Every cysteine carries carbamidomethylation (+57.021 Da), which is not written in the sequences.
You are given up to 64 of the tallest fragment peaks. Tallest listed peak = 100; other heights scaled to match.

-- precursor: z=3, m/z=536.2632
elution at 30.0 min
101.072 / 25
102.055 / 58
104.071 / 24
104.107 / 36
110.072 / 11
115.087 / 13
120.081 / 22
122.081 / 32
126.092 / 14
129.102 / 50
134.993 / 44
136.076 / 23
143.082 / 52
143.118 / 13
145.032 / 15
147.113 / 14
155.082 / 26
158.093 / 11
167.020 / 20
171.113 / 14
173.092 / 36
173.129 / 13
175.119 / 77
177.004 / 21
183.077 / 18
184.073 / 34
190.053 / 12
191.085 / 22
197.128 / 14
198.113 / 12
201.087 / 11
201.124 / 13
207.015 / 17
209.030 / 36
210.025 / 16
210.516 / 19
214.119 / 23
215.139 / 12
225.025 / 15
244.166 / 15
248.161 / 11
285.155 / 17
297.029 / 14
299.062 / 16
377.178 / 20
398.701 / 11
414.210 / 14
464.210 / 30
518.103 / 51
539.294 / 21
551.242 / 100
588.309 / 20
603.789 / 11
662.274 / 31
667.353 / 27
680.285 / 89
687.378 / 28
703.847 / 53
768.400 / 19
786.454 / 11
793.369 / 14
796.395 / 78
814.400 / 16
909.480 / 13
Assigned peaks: {"y1+ +R": 175.12, "y3+ +SD": 377.18, "y4+ +S": 464.21, "y5+ +S": 551.24, "y6+ +E": 680.29, "y7+ +I": 793.37, "y10++ +RQE": 603.79, "y12++ +SL": 703.85, "b2+ +EA": 201.09, "b7+": 814.40, "y1-NH3+": 158.09, "y6-H2O+": 662.27, "b2-H2O+": 183.08, "b5-H2O+": 539.29, "b6-H2O+": 667.35, "b7-H2O+": 796.40, "b7-H2O++": 398.70, "b8-H2O+": 909.48, "a1+": 102.06, "a2+": 173.09, "SL-CO internal": 173.13, "SL internal": 201.12, "RQE internal": 414.21, "Q immonium": 101.07}
First choice: EASLRQEIESSSDR
Probability: 99%
Modified residues: none; Theoretical neutral mass: 1605.7594 Da; Precursor mass error: +5.2 ppm; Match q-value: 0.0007

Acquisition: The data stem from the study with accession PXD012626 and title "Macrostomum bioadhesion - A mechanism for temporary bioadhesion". Organism: Macrostomum lignano. Conditions of this sample: strain: DV1. Peptides were produced with trypsin as the protease. Fragmentation by HCD; spectra measured on Q Exactive.